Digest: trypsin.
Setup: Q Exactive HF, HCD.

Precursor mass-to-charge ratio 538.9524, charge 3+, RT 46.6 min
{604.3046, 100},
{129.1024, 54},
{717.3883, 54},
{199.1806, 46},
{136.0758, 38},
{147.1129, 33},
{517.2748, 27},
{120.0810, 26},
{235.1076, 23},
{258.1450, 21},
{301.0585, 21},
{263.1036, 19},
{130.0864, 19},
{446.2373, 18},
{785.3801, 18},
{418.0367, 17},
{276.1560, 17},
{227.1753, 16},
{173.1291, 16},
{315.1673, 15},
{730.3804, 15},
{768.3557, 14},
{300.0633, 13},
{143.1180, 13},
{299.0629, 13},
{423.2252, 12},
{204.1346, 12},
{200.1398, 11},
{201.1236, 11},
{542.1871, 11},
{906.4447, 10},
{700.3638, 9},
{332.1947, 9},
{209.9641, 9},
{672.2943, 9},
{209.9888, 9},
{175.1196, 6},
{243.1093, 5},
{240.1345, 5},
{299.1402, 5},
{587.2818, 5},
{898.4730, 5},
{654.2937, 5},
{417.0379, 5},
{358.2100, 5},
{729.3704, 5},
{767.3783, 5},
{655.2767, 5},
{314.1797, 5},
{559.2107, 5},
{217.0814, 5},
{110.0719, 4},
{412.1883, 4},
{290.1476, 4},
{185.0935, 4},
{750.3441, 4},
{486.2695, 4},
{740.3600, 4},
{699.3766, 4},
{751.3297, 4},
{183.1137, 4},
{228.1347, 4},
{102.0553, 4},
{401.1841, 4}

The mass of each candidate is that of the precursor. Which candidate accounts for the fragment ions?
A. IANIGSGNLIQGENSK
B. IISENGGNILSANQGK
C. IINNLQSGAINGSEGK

Option B, IISENGGNILSANQGK.

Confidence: very strong
Marked peaks:
y1: 147.1129
y2: 204.1346
y3: 332.1947
y4: 446.2373
y5: 517.2748
y6: 604.3046
y7: 717.3883
b2: 227.1753
b8: 785.3801
b9: 898.4730
y1-H2O: 129.1024
y1-NH3: 130.0864
y3-NH3: 315.1673
y6-NH3: 587.2818
y7-H2O: 699.3766
y7-NH3: 700.3638
b8-H2O: 767.3783
b8-NH3: 768.3557
a2: 199.1806
int. IS-CO: 173.1291
int. IS-H2O: 183.1137
int. NI-CO: 200.1398
int. IS: 201.1236
int. SE: 217.0814
int. NI: 228.1347
int. NQ: 243.1093
Imm-E: 102.0553